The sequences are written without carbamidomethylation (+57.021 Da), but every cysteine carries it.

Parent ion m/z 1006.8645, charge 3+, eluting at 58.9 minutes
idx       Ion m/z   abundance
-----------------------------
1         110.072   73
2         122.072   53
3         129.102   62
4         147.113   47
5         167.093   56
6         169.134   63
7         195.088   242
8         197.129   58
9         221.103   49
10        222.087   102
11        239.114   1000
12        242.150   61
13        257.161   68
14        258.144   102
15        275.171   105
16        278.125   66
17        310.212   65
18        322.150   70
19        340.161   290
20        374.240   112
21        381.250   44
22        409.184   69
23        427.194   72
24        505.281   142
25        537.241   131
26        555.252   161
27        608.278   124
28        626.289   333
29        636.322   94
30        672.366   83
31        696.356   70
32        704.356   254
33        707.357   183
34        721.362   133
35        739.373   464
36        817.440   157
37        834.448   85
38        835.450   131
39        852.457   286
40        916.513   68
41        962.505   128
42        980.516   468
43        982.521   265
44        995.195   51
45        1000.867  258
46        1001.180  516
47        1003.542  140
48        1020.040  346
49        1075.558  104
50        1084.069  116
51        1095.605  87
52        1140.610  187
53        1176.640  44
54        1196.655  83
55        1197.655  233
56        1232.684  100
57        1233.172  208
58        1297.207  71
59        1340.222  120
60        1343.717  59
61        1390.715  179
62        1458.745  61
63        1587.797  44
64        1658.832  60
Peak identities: y1 +K 147.113; y2 +Q 275.171; y3 +V 374.240; y4 +M 505.281; y5 +M 636.322; y6 +A 707.357; y7 +K 835.450; y8 +F 982.521; y9 +I 1095.605; y10 +T 1196.655; y11 +F 1343.717; y11^2 672.366; y12 +D 1458.745; y13 +E 1587.797; y14 +A 1658.832; y18^2 1020.040; y19^2 +Q 1084.069; y20^2 +L 1140.610; y24^2 1340.222; b2 +TH 239.114; b3 +T 340.161; b4 +S 427.194; b5 +Q 555.252; b6 +A 626.289; b7 +I 739.373; b8 +L 852.457; b9 +Q 980.516; b11 +PV 1176.640; y1-H2O 129.102; y2-H2O 257.161; y2-NH3 258.144; y19-NH3^2 1075.558; b2-H2O 221.103; b3-H2O 322.150; b4-H2O 409.184; b5-H2O 537.241; b6-H2O 608.278; b7-H2O 721.362; b8-H2O 834.448; parent-H2O^3 1000.867; parent-NH3^3 1001.180; internal-PV-CO 169.134; internal-PV 197.129; internal-LQ 242.150; internal-PVL 310.212; internal-PVLA 381.250; imm(H) 110.072
Match: THTSQAILQPVLAAEDFTIFKAMMVQK, probability 99%
Modifications: none | Formula: C136H220N34O39S2 | Calculated monoisotopic mass: 3017.5718 Da | Error: -0.1 ppm | Matched intensity: 78% | Bond coverage: 23 of 26 | Taxon: Homo sapiens | Observed mass: 3017.572 Da

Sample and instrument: The sample derives from Homo sapiens. enzyme=trypsin. MS2 fragmentation method: HCD.